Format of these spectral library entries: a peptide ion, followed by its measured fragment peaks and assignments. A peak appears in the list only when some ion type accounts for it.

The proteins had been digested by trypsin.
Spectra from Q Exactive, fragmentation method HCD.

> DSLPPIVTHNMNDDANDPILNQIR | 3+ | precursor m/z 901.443
x = 101.071; rel_int = 4; annotation = Q immonium
x = 104.053; rel_int = 4; annotation = M immonium
x = 110.071; rel_int = 15; annotation = H immonium
x = 173.128; rel_int = 3; annotation = int SL-CO
x = 175.071; rel_int = 9; annotation = a2
x = 175.118; rel_int = 20; annotation = y1
x = 183.112; rel_int = 5; annotation = int SL-H2O
x = 183.149; rel_int = 33; annotation = int LP-CO
x = 185.055; rel_int = 9; annotation = b2-H2O
x = 186.087; rel_int = 4; annotation = int AN
x = 201.123; rel_int = 6; annotation = int SL
x = 202.083; rel_int = 3; annotation = int ND-CO
x = 203.066; rel_int = 20; annotation = b2
x = 211.143; rel_int = 17; annotation = int LP
x = 230.075; rel_int = 5; annotation = int ND
x = 239.113; rel_int = 4; annotation = int TH
x = 288.203; rel_int = 8; annotation = y2
x = 298.139; rel_int = 27; annotation = b3-H2O
x = 308.195; rel_int = 15; annotation = int LPP
x = 316.150; rel_int = 4; annotation = b3
x = 324.229; rel_int = 5; annotation = int PIL
x = 326.171; rel_int = 8; annotation = int DPI
x = 407.264; rel_int = 14; annotation = int PPIV
x = 413.201; rel_int = 5; annotation = b4
x = 416.261; rel_int = 7; annotation = y3
x = 427.265; rel_int = 32; annotation = y7 2+
x = 530.305; rel_int = 29; annotation = y4
x = 643.385; rel_int = 47; annotation = y5
x = 645.370; rel_int = 10; annotation = int PPIVTH
x = 756.467; rel_int = 13; annotation = y6
x = 853.524; rel_int = 100; annotation = y7
x = 968.562; rel_int = 12; annotation = y8
x = 1082.586; rel_int = 6; annotation = y9
x = 1083.589; rel_int = 7; annotation = y9 iso1
x = 1137.038; rel_int = 5; annotation = y20-NH3 2+
x = 1153.618; rel_int = 6; annotation = y10
x = 1185.566; rel_int = 4; annotation = y21-NH3 2+
x = 1194.093; rel_int = 14; annotation = y21 2+
x = 1268.637; rel_int = 4; annotation = y11
Chance of being right: 99%

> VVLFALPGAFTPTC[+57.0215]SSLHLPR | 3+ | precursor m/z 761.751
x = 110.071; rel_int = 19; annotation = H immonium
x = 120.081; rel_int = 80; annotation = F immonium
x = 133.043; rel_int = 5; annotation = C(cam) immonium
x = 171.149; rel_int = 83; annotation = a2
x = 175.119; rel_int = 16; annotation = y1
x = 199.143; rel_int = 100; annotation = b2
x = 226.118; rel_int = 81; annotation = int PGA
x = 255.144; rel_int = 5; annotation = y2-NH3
x = 272.171; rel_int = 52; annotation = y2
x = 312.227; rel_int = 29; annotation = b3
x = 332.195; rel_int = 68; annotation = int LFA
x = 339.200; rel_int = 5; annotation = int ALPG
x = 360.227; rel_int = 14; annotation = int VLF
x = 373.186; rel_int = 21; annotation = int PGAF
x = 385.254; rel_int = 19; annotation = y3
x = 431.262; rel_int = 32; annotation = int VLFA
x = 445.279; rel_int = 6; annotation = int LFAL
x = 474.231; rel_int = 9; annotation = int PGAFT
x = 502.337; rel_int = 5; annotation = a5
x = 522.311; rel_int = 11; annotation = y4
x = 530.333; rel_int = 12; annotation = b5
x = 584.299; rel_int = 14; annotation = y10 2+
x = 584.801; rel_int = 17; annotation = y10 2+ iso1
x = 634.822; rel_int = 10; annotation = y11 2+
x = 722.422; rel_int = 5; annotation = y6
x = 809.459; rel_int = 8; annotation = y7
x = 811.912; rel_int = 9; annotation = y15-H2O 2+
x = 812.404; rel_int = 10; annotation = y15-NH3 2+
x = 820.911; rel_int = 47; annotation = y15 2+
x = 877.445; rel_int = 5; annotation = y16 2+
x = 969.490; rel_int = 8; annotation = y8
x = 1167.591; rel_int = 77; annotation = y10
x = 1268.630; rel_int = 14; annotation = y11
Chance of being right: 99%

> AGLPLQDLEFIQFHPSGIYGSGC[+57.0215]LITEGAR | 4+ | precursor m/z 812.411
x = 101.071; rel_int = 8; annotation = a2
x = 102.055; rel_int = 3; annotation = E immonium
x = 110.071; rel_int = 9; annotation = H immonium
x = 120.080; rel_int = 15; annotation = F immonium
x = 127.049; rel_int = 2; annotation = int SG-H2O
x = 129.065; rel_int = 3; annotation = b2
x = 133.042; rel_int = 20; annotation = C(cam) immonium
x = 136.075; rel_int = 48; annotation = Y immonium
x = 145.060; rel_int = 6; annotation = int SG
x = 158.091; rel_int = 9; annotation = y1-NH3
x = 175.118; rel_int = 22; annotation = y1
x = 183.148; rel_int = 19; annotation = int LP-CO
x = 185.090; rel_int = 3; annotation = int PS
x = 187.143; rel_int = 5; annotation = int IT-CO
x = 197.127; rel_int = 7; annotation = int IT-H2O
x = 199.179; rel_int = 7; annotation = int LI-CO
x = 203.102; rel_int = 3; annotation = int TE-CO
x = 211.143; rel_int = 12; annotation = int LP
x = 215.138; rel_int = 6; annotation = int IT
x = 218.058; rel_int = 5; annotation = int GC[+57.0215]
x = 227.173; rel_int = 5; annotation = int LI
x = 231.095; rel_int = 3; annotation = int TE
x = 235.116; rel_int = 2; annotation = int HP
x = 242.148; rel_int = 6; annotation = b3
x = 243.132; rel_int = 2; annotation = int LE
x = 244.091; rel_int = 3; annotation = int QD
x = 246.125; rel_int = 6; annotation = int C[+57.0215]L-CO
x = 246.154; rel_int = 4; annotation = y2
x = 274.121; rel_int = 3; annotation = int C[+57.0215]L
x = 286.149; rel_int = 5; annotation = y3-NH3
x = 288.117; rel_int = 3; annotation = int TEG
x = 303.175; rel_int = 34; annotation = y3
x = 311.206; rel_int = 2; annotation = a4
x = 314.672; rel_int = 3; annotation = y6-H2O 2+
x = 323.678; rel_int = 3; annotation = y6 2+
x = 339.201; rel_int = 18; annotation = b4
x = 340.145; rel_int = 3; annotation = int DLE-H2O
x = 355.194; rel_int = 3; annotation = int PSGI
x = 357.175; rel_int = 5; annotation = int LQD
x = 358.157; rel_int = 2; annotation = int DLE
x = 414.203; rel_int = 3; annotation = y4-H2O
x = 432.217; rel_int = 21; annotation = y4
x = 454.227; rel_int = 16; annotation = int PLQD
x = 515.252; rel_int = 2; annotation = y5-H2O
x = 516.236; rel_int = 3; annotation = y5-NH3
x = 533.264; rel_int = 100; annotation = y5
x = 567.308; rel_int = 5; annotation = int PLQDL
x = 646.347; rel_int = 73; annotation = y6
x = 695.362; rel_int = 3; annotation = b7
x = 696.347; rel_int = 7; annotation = int PLQDLE
x = 759.431; rel_int = 27; annotation = y7
x = 919.465; rel_int = 7; annotation = y8
x = 976.484; rel_int = 6; annotation = y9
x = 982.501; rel_int = 5; annotation = b18 2+
x = 1084.553; rel_int = 3; annotation = b10
Chance of being right: 99%